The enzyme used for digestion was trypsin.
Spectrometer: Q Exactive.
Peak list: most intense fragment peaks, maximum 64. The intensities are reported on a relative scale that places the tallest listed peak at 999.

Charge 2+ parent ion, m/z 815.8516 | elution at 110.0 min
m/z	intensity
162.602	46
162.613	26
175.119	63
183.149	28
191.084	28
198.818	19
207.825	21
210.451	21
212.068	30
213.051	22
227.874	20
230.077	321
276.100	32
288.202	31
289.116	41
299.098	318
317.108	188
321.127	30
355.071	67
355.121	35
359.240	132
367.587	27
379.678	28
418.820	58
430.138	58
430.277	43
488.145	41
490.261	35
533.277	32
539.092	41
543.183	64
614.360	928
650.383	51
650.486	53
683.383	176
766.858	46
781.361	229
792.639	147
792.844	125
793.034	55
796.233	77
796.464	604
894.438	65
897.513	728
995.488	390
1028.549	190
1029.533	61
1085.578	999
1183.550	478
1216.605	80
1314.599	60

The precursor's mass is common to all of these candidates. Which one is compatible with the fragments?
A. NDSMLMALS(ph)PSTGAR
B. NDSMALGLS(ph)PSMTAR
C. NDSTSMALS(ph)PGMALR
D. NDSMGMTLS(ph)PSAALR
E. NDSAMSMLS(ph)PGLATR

Answer D: NDSMGMTLS(ph)PSAALR. How many b and y ions match? 5 for A, 5 for B, 7 for C, 12 for D and 7 for E.

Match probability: 0.99
Identified fragments: 1085.578 is y11-98 | 614.360 is y6 | 897.513 is y9-98 | 796.464 is y8-98 | 1183.550 is y11 | 995.488 is y9 | 230.077 is b2 | 299.098 is b3-18 | 781.361 is y7 | 1028.549 is y10-98 | 317.108 is b3 | 683.383 is y7-98 | 359.240 is y3 | 1216.605 is y12-98 | 894.438 is y8 | 175.119 is y1 | 1314.599 is y12 | 430.138 is b4-18 | 766.858 is precursor-98(2+) | 430.277 is y4 | 289.116 is a3 | 488.145 is b5-17 | 276.100 is internal SMG | 288.202 is y2 | 212.068 is b2-18 | 213.051 is b2-17